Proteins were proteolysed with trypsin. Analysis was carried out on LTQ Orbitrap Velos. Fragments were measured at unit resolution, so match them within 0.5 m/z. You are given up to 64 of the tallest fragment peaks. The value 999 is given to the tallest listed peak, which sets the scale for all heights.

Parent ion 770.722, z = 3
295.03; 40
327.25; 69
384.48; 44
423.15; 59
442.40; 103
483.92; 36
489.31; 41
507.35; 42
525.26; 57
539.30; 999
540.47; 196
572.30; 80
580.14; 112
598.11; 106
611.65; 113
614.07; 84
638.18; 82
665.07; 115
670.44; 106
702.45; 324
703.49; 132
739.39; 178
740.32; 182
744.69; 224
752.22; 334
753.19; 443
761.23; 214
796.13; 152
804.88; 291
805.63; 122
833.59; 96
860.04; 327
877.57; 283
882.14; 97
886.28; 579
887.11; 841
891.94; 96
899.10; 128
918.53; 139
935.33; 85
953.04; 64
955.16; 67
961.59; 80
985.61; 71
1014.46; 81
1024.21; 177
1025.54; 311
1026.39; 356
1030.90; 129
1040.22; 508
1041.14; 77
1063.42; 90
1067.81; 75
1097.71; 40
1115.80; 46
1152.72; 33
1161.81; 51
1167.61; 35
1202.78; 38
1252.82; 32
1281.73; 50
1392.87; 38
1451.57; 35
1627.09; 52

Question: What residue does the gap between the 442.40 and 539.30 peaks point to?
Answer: With a residue mass of 97.05, proline (P) matches the gap of 96.90.

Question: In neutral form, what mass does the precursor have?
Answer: 2309.144 Da, where the mass equals 3 times (m/z − 1.00728).

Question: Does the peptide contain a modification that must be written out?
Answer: Yes. To be listed: oxidation on M1 and oxidation on M7.

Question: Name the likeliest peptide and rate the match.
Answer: M[Oxidation]IPTKPM[Oxidation]VVESFSEYPPLGR
Conf.: secure

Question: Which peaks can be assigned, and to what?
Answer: y_5 = 539.30, b_15²⁺ = 886.28, b_18²⁺ = 1040.22, y_6 = 702.45, y_18²⁺ = 1025.54, b_14²⁺ or y_14-H2O²⁺ = 804.88, b_15-H2O²⁺ = 877.57, y_5+i = 540.47, y_13²⁺ or b_13²⁺ = 740.32, b_14-H2O²⁺ = 796.13, y_8 = 918.53, y_6+i = 703.49, b_10²⁺ = 580.14, y_4 = 442.40, b_16²⁺ = 935.33, y_3-H2O = 327.25, y_11 = 1281.73, b_12 = 1392.87, y_10 = 1152.72

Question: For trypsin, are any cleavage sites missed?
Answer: None.

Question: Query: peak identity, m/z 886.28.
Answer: The ion b_15²⁺ accounts for m/z 886.28: the first 15 residues (MIPTKPMVVESFSEY), charge 2+.